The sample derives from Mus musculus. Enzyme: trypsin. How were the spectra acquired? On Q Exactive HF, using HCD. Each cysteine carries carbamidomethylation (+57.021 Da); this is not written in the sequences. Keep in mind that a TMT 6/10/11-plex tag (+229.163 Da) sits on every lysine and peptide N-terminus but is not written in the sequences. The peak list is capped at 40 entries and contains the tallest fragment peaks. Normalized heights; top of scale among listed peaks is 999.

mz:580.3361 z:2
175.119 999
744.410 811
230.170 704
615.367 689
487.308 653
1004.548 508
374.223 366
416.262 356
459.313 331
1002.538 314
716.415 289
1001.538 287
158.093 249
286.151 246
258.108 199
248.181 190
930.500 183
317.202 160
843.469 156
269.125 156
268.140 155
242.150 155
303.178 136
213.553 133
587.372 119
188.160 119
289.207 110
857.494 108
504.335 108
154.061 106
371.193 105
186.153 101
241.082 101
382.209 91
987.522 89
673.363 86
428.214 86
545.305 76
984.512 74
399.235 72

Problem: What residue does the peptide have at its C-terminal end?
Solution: R, arginine.

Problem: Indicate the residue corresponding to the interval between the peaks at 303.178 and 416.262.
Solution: Gap: 113.084 | Match: leucine or isoleucine (L/I) | Residue mass: 113.084

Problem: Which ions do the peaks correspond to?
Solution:
158.093 y1-NH3+
175.119 y1+
230.170 cleaved tag
242.150 int. IQ
258.108 int. QE
286.151 y2-NH3+
289.207 a1+
303.178 y2+
317.202 b1+
371.193 int. IQE
374.223 b2+
399.235 y3-NH3+
416.262 y3+
428.214 int. GIQE
459.313 a3+
487.308 b3+
545.305 y4+
587.372 a4+
615.367 b4+
673.363 y5+
716.415 a5+
744.410 b5+
843.469 y7+
857.494 b6+

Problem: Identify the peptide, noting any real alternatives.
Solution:
#1 SGIQELQR, 0.99